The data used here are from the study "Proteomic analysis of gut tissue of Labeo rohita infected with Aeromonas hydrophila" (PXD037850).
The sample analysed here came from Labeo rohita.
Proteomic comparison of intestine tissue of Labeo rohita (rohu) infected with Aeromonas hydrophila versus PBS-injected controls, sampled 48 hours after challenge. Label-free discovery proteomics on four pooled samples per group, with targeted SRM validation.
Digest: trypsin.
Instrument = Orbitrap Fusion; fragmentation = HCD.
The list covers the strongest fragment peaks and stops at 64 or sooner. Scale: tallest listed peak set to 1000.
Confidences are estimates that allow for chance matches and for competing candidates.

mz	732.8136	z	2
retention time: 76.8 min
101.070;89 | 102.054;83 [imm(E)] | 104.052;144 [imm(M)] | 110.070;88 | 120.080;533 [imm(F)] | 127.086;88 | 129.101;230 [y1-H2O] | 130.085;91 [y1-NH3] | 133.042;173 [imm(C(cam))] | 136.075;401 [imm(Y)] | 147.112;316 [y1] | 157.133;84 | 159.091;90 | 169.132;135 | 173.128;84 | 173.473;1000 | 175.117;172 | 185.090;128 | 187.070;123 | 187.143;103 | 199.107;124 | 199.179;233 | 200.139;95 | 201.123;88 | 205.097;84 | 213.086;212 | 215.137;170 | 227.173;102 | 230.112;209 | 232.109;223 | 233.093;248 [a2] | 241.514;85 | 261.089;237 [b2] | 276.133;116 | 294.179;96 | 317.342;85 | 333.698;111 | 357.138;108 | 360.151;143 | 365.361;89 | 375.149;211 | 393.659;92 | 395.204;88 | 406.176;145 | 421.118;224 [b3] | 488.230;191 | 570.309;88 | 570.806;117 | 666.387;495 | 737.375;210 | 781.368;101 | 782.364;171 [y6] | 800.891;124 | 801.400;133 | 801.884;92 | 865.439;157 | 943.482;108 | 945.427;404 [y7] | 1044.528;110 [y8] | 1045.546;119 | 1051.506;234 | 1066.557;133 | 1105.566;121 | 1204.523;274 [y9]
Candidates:
- MEC[Carbamidomethyl]VYMEDFIK (confidence 0.99)
Chemical formula: C64H97N13O20S3
Theoretical neutral mass: 1463.6135 Da
Error: -0.6 ppm
Matched intensity: 33%
Bonds covered: 5 of 10
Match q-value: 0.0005
Residues the ladder does not order: M1-E2, M6-I10